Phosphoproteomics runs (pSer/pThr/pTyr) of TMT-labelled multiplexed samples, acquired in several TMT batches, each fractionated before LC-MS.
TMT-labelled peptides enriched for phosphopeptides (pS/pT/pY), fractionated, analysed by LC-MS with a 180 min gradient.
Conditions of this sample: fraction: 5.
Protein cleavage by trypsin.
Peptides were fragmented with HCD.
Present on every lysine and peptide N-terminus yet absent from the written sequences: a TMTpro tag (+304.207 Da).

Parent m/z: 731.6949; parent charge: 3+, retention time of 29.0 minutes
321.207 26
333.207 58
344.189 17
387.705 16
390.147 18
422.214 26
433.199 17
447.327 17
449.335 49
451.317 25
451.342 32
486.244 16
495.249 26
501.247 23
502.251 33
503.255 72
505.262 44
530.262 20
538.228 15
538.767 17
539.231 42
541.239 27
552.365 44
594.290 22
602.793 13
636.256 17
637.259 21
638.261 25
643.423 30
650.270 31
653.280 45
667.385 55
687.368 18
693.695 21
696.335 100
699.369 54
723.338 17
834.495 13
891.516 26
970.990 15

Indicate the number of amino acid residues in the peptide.
It has 16 residues.

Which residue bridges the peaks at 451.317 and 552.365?
Observed 101.048, residue mass 101.048, matched to threonine (T).

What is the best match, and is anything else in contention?
* ASSHSSQSQGGGS(+79.97)VTK: fairly confident, 95%

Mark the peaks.
451.317 y1+; 552.365 y2+; 687.368 b4+; 344.189 b4++; 387.705 b5++; 495.249 b7++; 538.767 b8++; 602.793 b9++; 834.495 y6-H3PO4+; 891.516 y7-H3PO4+; 422.214 b6-H2O++; 486.244 b7-H2O++

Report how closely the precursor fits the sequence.
Using the theoretical m/z of 731.6979, one obtains an error of -4.2 ppm.

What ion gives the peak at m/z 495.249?
The identity of the m/z 495.249 peak is b7++: the first 7 residues (ASSHSSQ), charge 2+.

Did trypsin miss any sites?
No.

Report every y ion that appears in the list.
y1 and y2.